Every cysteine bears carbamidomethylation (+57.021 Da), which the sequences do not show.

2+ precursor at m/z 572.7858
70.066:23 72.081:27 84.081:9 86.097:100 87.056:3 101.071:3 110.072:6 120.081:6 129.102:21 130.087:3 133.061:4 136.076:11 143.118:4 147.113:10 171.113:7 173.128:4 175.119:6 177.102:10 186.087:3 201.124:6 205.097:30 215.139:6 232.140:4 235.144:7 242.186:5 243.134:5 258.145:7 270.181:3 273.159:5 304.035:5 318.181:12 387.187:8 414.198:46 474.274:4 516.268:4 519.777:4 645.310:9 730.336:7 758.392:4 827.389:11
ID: SGLEIEFHGR, 70%
Marked peaks: 86.10 = immonium L/I, 645.31 = y5, 387.19 = b4, 258.15 = b3, 175.12 = y1, 120.08 = immonium F, 110.07 = immonium H, 232.14 = y2, 758.39 = y6, 516.27 = y4

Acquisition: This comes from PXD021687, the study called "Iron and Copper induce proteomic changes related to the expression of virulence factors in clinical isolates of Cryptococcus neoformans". Taxon: Cryptococcus neoformans VNI. The study asks how combined iron and copper exposure changes the cytoplasmic proteome of two clinical isolates of Cryptococcus neoformans var. grubii VNI with high and low pathogenicity. Each isolate was grown in minimal medium with or without 50 µM iron plus 500 µM copper, in four biological replicates, and the conditions were compared by label-free quantitative proteomics. Sample details: strain: clinical isolate 2807 (VNI); material: cytoplasmic protein extract of yeast cells; medium: minimal medium. enzyme=trypsin. Recorded on Q Exactive HF.